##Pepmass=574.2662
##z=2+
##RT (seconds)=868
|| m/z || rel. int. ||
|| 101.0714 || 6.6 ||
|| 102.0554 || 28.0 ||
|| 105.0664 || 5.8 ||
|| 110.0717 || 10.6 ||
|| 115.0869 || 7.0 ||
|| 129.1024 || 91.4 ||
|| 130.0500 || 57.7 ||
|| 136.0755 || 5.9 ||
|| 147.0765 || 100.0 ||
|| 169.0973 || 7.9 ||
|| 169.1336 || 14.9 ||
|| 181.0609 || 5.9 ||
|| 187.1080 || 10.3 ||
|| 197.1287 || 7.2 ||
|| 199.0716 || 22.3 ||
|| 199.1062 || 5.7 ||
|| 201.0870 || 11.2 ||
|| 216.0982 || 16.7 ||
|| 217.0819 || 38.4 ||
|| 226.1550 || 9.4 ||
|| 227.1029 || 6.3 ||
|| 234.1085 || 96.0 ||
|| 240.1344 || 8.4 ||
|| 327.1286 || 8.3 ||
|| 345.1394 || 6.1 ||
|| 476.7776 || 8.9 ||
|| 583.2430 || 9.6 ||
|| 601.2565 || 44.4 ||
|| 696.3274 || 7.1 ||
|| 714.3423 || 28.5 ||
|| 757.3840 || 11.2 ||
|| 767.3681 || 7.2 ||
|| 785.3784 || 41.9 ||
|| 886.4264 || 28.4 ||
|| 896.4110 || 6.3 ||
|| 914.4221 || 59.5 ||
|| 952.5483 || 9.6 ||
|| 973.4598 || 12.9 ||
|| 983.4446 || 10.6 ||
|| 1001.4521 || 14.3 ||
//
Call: EERADIAESQ
Chance of being right: 99%
Elemental formula: C45H74N14O21
Monoisotopic mass: 1146.5153 Da
Matched intensity: 72%
Bonds covered: 5 of 9
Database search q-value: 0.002
Annotated peaks:
imm(Q): 101.0714
a1: 102.0554
y1-17: 130.0500
y1: 147.0765
AE internal: 201.0870
y2-18: 216.0982
y2-17: 217.0819
y2: 234.1085
y3-18: 345.1394
b5-18: 583.2430
b5: 601.2565
b6-18: 696.3274
b6: 714.3423
a7: 757.3840
b7-18: 767.3681
b7: 785.3784
a8: 886.4264
b8-18: 896.4110
b8: 914.4221
a9: 973.4598
b9-18: 983.4446
b9: 1001.4521

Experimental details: Taxonomy: Siniperca chuatsi. The peptides were analyzed without enzymatic digestion. Which instrument and fragmentation? Q Exactive HF and HCD.